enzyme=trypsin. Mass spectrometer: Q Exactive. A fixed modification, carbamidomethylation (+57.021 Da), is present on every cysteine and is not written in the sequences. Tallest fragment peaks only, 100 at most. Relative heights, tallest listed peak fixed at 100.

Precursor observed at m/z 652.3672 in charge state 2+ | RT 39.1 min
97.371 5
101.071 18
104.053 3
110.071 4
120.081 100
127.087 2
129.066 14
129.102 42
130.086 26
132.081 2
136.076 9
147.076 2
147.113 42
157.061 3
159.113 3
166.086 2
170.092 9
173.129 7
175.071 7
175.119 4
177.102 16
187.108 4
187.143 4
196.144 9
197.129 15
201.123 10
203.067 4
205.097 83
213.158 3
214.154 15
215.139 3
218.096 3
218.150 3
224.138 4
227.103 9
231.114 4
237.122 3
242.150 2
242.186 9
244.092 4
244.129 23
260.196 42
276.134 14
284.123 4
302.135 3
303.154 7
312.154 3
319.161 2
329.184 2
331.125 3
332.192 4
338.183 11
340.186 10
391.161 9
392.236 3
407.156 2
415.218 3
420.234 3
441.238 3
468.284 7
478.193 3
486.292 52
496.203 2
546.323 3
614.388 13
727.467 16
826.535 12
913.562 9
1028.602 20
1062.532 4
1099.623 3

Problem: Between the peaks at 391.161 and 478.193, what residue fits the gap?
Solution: The spacing comes out at 87.032. That corresponds to serine (S), residue mass 87.032.

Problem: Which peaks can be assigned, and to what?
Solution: 147.113 = y1+ | 260.196 = y2+ | 486.292 = y4+ | 614.388 = y5+ | 727.467 = y6+ | 826.535 = y7+ | 913.562 = y8+ | 1028.602 = y9+ | 1099.623 = y10+ | 205.097 = b2+ | 276.134 = b3+ | 391.161 = b4+ | 478.193 = b5+ | 129.102 = y1-H2O+ | 130.086 = y1-NH3+ | 242.186 = y2-H2O+ | 468.284 = y4-H2O+ | 177.102 = a2+ | 101.071 = internal GA-CO | 129.066 = internal GA | 159.113 = internal SV-CO | 175.071 = internal N(+0.98)S-CO | 187.108 = internal SV | 203.067 = internal N(+0.98)S | 213.158 = internal VL | 227.103 = internal PE | 244.092 = internal GAN(+0.98) | 284.123 = internal N(+0.98)SV-H2O | 302.135 = internal N(+0.98)SV | 331.125 = internal GAN(+0.98)S | 340.186 = internal PEI | 415.218 = internal N(+0.98)SVL | 120.081 = imm. F

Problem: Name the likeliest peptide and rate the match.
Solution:
1. FGAN(+0.98)SVLKPEIK (99%)

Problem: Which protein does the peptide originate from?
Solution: Aerobic glycerol-3-phosphate dehydrogenase (glpD, P13035), residues 125 to 136.